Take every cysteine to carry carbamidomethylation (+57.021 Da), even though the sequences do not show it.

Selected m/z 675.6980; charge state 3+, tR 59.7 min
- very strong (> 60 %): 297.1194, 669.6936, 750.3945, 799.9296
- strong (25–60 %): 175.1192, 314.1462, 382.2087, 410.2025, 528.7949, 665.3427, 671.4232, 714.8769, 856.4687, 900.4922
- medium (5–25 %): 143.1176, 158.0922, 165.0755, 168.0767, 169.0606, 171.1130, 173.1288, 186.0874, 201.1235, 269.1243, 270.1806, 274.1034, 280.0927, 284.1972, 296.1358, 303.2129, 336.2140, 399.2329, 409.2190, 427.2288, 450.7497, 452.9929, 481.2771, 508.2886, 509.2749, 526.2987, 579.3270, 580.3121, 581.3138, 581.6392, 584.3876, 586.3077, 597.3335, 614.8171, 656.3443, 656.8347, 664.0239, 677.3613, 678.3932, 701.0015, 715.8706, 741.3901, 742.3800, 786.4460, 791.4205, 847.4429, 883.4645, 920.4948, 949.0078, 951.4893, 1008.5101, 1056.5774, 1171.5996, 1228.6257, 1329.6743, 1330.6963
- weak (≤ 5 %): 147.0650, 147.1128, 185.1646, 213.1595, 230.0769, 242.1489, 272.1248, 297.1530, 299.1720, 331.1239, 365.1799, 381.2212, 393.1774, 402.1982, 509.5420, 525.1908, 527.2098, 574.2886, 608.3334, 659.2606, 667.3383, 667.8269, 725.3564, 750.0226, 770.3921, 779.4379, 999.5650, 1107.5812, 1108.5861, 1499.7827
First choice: QGQIVAVTGDGVNDSPALKR, confident, 99%
Modifications: none | Formula: C85H145N27O30 | Precursor error: +3.5 ppm | Precursor neutral mass: 2024.072 Da | Stretches of unproven order: P16-L18
Peaks accounted for:
143.1176,VA-CO internal
158.0922,a_2
168.0767,b_2-H2O
169.0606,b_2-NH3
171.1130,VA internal
173.1288,VT-CO internal
175.1192,y_1
185.1646,IV-CO internal
186.0874,b_2
201.1235,VT internal
213.1595,IV internal
230.0769,ND internal
242.1489,QI internal
270.1806,VAV internal
272.1248,DGV internal
274.1034,TGD internal
284.1972,IVA internal
296.1358,b_3-H2O
297.1194,b_3-NH3
299.1720,GQI internal
303.2129,y_2
314.1462,b_3
331.1239,TGDG internal
336.2140,y_6++
399.2329,a_4
409.2190,b_4-H2O
410.2025,b_4-NH3
427.2288,b_4
450.7497,y_8++
508.2886,b_5-H2O
509.2749,b_5-NH3
526.2987,b_5
528.7949,y_10++
579.3270,b_6-H2O
580.3121,b_6-NH3
584.3876,y_5
586.3077,y_11++
597.3335,b_6
614.8171,y_12++
656.8347,y_13-NH3++
665.3427,y_13++
669.6936,precursor-H2O+++
671.4232,y_6
678.3932,b_7-H2O
714.8769,y_14++
741.3901,y_15-H2O++
750.3945,y_15++
779.4379,b_8-H2O
786.4460,y_7
791.4205,y_16-NH3++
799.9296,y_16++
856.4687,y_17++
883.4645,y_8-NH3
900.4922,y_8
920.4948,y_18++
949.0078,y_19++
951.4893,b_10-H2O
999.5650,y_9
1008.5101,b_11-H2O
1056.5774,y_10
1107.5812,b_12-H2O
1108.5861,b_12-H2O iso1
1171.5996,y_11
1228.6257,y_12
1329.6743,y_13
1499.7827,y_15

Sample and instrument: Organisms in this study: Caenorhabditis briggsae and Pristionchus pacificus. Experimental condition: material: whole animals (gravid adults); genotype: wild type; treatment: IgG control (rabbit IgG); time: adult; extract: immunoprecipitation. The protease here was trypsin. The instrument in this experiment was Q Exactive Plus; ions were fragmented by HCD.